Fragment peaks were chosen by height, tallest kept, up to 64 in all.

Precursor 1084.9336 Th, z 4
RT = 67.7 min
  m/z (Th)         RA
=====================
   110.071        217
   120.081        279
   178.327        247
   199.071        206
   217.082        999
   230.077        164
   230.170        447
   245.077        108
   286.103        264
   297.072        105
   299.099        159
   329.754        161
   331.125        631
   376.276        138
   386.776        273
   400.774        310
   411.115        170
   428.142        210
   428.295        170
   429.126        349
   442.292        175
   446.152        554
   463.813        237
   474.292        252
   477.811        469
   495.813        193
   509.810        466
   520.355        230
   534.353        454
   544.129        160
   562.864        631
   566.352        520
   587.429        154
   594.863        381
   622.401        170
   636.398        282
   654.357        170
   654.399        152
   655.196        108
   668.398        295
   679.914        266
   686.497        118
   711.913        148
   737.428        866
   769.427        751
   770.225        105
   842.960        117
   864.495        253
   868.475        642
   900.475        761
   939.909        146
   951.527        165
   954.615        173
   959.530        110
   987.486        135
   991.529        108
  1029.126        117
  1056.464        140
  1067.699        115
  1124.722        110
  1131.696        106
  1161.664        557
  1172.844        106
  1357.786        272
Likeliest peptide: [TMT6plex]-K[TMT6plex]VNM[Oxidation]ALGFSDFDLS[Phospho]EGDDDDHDGDDAENDVDNS[Phospho]E - 90%
Mods: a TMT 6/10/11-plex tag on the N-terminus, a TMT 6/10/11-plex tag on K1, oxidation on M4, phosphorylation on S14 and phosphorylation on S33
Elemental formula: C165[13C]8H258N42[15N]2O80P2S
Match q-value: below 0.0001
Protein match: Isoform ZAKbeta of Mitogen-activated protein kinase kinase kinase 20 (Map3k20, Q9ESL4-2)
Measured neutral mass: 4335.705 Da
Order not fixed by the main ion series: L13-V30, D31-E34
Fragment matches: 110.071 = imm H | 120.081 = imm F | 217.082 = y_2-H3PO4 | 230.077 = int(ND) | 230.170 = intact tag | 331.125 = y_3-H3PO4 | 400.774 = b_3 2+ | 446.152 = y_4-H3PO4 | 474.292 = b_4 2+ | 509.810 = b_5 2+ | 544.129 = y_4 | 566.352 = b_6 2+ | 587.429 = b_1 | 594.863 = b_7 2+ | 668.398 = b_8 2+ | 686.497 = b_2 | 711.913 = b_9 2+ | 769.427 = b_10 2+ | 842.960 = b_11 2+ | 900.475 = b_12 2+ | 954.615 = b_5-CH4SO | 991.529 = b_14-H3PO4 2+ | 1067.699 = b_6-CH4SO | 1124.722 = b_7-CH4SO | 1131.696 = b_6

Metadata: The biological material was derived from Mus musculus. Sample details: strain: C57BL/6J; material: quadriceps muscle; extract: TiO2 phosphopeptide enrichment (acetyl-lysine flow-through); sex: male; mixed groups: young, aged, aged + Corylin, pooled reference. Cleavage enzyme: trypsin. Mass spectrometer used: Orbitrap Fusion Lumos.